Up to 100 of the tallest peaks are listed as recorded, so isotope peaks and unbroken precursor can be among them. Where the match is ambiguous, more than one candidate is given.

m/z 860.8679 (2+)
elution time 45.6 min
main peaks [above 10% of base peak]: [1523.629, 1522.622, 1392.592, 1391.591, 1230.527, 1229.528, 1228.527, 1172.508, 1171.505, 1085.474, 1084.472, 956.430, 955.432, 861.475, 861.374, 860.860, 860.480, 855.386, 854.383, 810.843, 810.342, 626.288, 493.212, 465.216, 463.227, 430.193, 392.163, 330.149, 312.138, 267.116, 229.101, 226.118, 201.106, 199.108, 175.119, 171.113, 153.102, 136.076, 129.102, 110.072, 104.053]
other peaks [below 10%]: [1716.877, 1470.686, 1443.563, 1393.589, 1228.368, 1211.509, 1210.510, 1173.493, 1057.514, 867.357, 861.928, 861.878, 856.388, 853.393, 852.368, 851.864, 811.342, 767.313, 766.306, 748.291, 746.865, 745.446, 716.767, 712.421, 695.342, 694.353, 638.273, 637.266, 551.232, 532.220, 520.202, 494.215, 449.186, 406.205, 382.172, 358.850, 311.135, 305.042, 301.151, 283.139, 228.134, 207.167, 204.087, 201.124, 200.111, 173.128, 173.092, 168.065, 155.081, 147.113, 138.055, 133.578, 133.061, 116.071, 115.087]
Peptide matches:
#1 TPMYGSQ(+0.98)TPMYGSGSR | very strong
Molecular formula: C72H109N19O26S2 | Calculated monoisotopic mass: 1719.7233 Da | Share of listed intensity explained: 74% | Measured neutral mass: 1719.721 Da | Residues the ladder does not order: P9-M10, S13-S15
Marked peaks: 104.053 immonium M, 136.076 immonium Y, 171.113 a2, 175.119 y1, 199.108 b2, 200.111 b2 isotope, 201.106 int(PM-CO), 229.101 int(PM), 312.138 b3-H2O, 330.149 b3, 392.163 int(PMY), 406.205 y4, 449.186 int(PMYG), 463.227 y5, 465.216 a4, 493.212 b4, 494.215 b4 isotope, 532.220 b5-H2O, 626.288 y6, 637.266 b6, 638.273 b6 isotope, 748.291 b7-H2O, 766.306 b7, 767.313 b7 isotope, 810.342 y15++, 810.843 y15++ isotope, 811.342 y15++ 2nd isotope, 851.864 prec-H2O++, 852.368 prec-H2O++ isotope, 854.383 y8, 855.386 y8 isotope, 856.388 y8 2nd isotope, 867.357 b8, 955.432 y9, 956.430 y9 isotope, 1084.472 y10, 1085.474 y10 isotope, 1171.505 y11, 1172.508 y11 isotope, 1210.510 y12-H2O, 1211.509 y12-NH3, 1228.527 y12, 1229.528 y12 isotope, 1230.527 y12 2nd isotope, 1391.591 y13, 1392.592 y13 isotope, 1393.589 y13 2nd isotope, 1522.622 y14, 1523.629 y14 isotope

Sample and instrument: The sample was sourced from Homo sapiens. Cleaved with trypsin. Fragmentation type: HCD.